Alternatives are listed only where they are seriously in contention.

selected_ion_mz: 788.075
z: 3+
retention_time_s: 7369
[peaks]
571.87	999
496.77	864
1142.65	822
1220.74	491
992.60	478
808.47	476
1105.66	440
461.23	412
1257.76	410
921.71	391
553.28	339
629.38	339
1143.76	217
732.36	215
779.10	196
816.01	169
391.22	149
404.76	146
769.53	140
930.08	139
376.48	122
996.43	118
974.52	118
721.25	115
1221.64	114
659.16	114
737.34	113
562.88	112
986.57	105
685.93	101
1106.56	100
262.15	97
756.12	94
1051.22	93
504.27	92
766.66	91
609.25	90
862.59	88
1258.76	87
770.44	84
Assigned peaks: {"262.15": "y2", "391.22": "y3", "504.27": "y4", "732.36": "y6", "974.52": "y8", "1142.65": "y10", "571.87": "y10++", "1257.76": "y11", "629.38": "y11++", "721.25": "y13++", "609.25": "b3", "737.34": "b4", "808.47": "b5", "404.76": "b5++", "992.60": "b7", "1105.66": "b8", "1220.74": "b9", "816.01": "b13++", "930.08": "b15++", "986.57": "b16++", "1051.22": "b17++", "562.88": "y10-H2O++", "685.93": "y12++ or b11-H2O++", "1106.56": "b8 iso1", "1143.76": "y10 iso1", "1221.64": "b9 iso1", "1258.76": "y11 iso1"}
Top candidate: [TMT6plex]-TYDQALAIDPANQDLLESR
Confidence: very high
Modifications: a TMT 6/10/11-plex tag on the N-terminus
Elemental formula: C99[13C]4H165N26[15N]O36
Share of listed intensity explained: 69%
Residues the ladder does not order: T1-D3, P10-A11, N12-Q13, D14-L15, S18-R19

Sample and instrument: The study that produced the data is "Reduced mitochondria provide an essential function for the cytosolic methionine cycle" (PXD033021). organism=Paratrimastix pyriformis. Peptides were generated by digestion with trypsin. Spectra were acquired by CID fragmentation; the instrument was Orbitrap Fusion. The fragment scans are low resolution (about ±0.5 m/z).